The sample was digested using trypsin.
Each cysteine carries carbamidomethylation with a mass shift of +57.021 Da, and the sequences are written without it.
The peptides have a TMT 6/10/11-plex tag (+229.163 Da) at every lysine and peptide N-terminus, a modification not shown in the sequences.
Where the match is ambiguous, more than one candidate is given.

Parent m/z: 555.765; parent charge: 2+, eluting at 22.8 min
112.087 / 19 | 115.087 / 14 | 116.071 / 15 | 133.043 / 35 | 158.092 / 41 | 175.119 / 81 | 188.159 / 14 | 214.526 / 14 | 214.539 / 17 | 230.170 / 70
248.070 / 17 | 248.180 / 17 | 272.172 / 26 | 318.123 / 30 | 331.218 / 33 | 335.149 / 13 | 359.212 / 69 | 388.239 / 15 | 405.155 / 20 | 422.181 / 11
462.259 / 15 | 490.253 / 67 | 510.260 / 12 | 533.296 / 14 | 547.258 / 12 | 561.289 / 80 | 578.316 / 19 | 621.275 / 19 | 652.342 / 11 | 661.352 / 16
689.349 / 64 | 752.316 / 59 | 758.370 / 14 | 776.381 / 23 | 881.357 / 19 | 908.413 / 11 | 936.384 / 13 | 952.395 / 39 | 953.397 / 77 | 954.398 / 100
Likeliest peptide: EMAQSCR
Posterior probability: 99%
Calculated mass: 1109.5161 Da
Explained intensity: 64%
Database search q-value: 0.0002
Stretches of unproven order: none
Explained peaks: 175.119: y1, 561.289: b3, 230.170: cleaved tag, 359.212: b1, 490.253: b2, 689.349: b4, 752.316: y6, 158.092: y1-NH3, 133.043: immonium C(cam), 331.218: a1, 318.123: y2-NH3, 776.381: b5, 405.155: y3-NH3, 621.275: y5, 112.087: immonium R-NH3, 248.070: internal SC, 661.352: a4, 462.259: a2, 533.296: a3, 758.370: b5-H2O, 335.149: y2, 422.181: y3